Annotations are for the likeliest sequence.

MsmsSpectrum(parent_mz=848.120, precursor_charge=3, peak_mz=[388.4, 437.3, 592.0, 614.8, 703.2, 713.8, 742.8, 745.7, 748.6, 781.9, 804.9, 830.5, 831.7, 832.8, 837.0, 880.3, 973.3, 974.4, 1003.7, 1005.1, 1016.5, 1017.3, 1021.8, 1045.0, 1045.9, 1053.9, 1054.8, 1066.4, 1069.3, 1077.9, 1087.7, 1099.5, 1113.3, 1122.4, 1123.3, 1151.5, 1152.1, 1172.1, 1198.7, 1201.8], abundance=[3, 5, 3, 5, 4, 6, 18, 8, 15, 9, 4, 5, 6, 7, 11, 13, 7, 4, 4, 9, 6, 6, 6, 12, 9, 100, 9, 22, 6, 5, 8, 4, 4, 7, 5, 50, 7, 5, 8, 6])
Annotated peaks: y(3) +KLK at 388.4, y(6) +MLI at 745.7, y(9) +NDI at 1087.7, y(10) +N at 1201.8, y(15)²⁺ at 880.3, y(17)²⁺ +SY at 1005.1, y(18)²⁺ +P at 1053.9, y(19)²⁺ +H at 1122.4, y(19)³⁺ at 748.6, y(20)³⁺ +V at 781.9, b(4) at 437.3, b(10) at 1099.5, b(18)²⁺ at 1021.8, b(21)²⁺ +IKL at 1198.7, y(19)-H2O³⁺ or y(19)-NH3³⁺ at 742.8, y(18)-H2O²⁺ or y(18)-NH3²⁺ at 1045.0
Top hit: SIVHPSYNSNT(fo)LNNDIMLIKLK
Probability: 55%
Alternative assignments: SIVHPSYNS(fo)NTLNNDIMLIKLK (confidence 20%); SIVHPS(fo)YNSNTLNNDIMLIKLK (confidence 10%)

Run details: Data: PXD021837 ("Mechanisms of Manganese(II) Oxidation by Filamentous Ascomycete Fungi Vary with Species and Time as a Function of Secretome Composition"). Digested with trypsin. The mass spectrometer was LTQ Orbitrap. Expect fragment mass errors of up to 0.5 m/z.